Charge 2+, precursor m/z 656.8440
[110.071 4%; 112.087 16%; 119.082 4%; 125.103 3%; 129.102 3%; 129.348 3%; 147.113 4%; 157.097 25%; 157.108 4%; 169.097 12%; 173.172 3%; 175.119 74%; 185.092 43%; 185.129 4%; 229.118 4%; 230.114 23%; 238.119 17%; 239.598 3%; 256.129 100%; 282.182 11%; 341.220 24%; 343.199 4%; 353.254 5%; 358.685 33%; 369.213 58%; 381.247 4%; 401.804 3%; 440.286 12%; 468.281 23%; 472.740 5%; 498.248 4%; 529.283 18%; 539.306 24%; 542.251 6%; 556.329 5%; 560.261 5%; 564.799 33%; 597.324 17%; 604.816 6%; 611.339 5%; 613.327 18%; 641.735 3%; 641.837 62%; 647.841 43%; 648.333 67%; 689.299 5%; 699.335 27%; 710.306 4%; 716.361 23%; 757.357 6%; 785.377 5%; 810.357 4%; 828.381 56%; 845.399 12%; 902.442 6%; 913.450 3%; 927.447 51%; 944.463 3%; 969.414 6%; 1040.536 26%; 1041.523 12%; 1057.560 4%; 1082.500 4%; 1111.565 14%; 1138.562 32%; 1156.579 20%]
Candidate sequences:
- SPALVEC(+57.02)PQRR 99%
Formula: C54H93N19O17S; Calculated mass: 1311.6718 Da; Precursor mass error: +1.3 ppm; Intensity explained: 82%; Backbone bonds with an ion: 8 of 10; Source protein: Small ribosomal subunit protein uS12 (rpsL, P0A0X4); Measured neutral mass: 1311.673 Da; Residues the ladder does not order: P8-R10
What each peak is: 112.09 (R-NH3 immonium); 157.10 (a2); 157.11 (y1-H2O); 169.10 (internal-PA); 175.12 (y1); 185.09 (b2); 185.13 (internal-AL); 229.12 (internal-VE); 238.12 (b3-H2O); 256.13 (b3); 282.18 (internal-PAL); 341.22 (a4); 358.69 (y5²⁺); 369.21 (b4); 381.25 (internal-PALV); 440.29 (a5); 468.28 (b5); 472.74 (y7²⁺); 529.28 (y8²⁺); 539.31 (y4-NH3); 542.25 (internal-C(+57.02)PQR); 556.33 (y4); 564.80 (y9²⁺); 597.32 (b6); 604.82 (y10-NH3²⁺); 613.33 (y10²⁺); 647.84 (precursor-H2O²⁺); 648.33 (precursor-NH3²⁺); 699.34 (y5-NH3); 716.36 (y5); 757.36 (b7); 828.38 (y6-NH3); 845.40 (y6); 927.45 (y7-NH3); 944.46 (y7); 1040.54 (y8-NH3); 1057.56 (y8); 1111.57 (y9-NH3); 1138.56 (b10)

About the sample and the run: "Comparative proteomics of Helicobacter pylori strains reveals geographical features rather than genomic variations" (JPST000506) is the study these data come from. Sample details: organism: Helicobacter pylori. Peptides were generated by digestion with trypsin.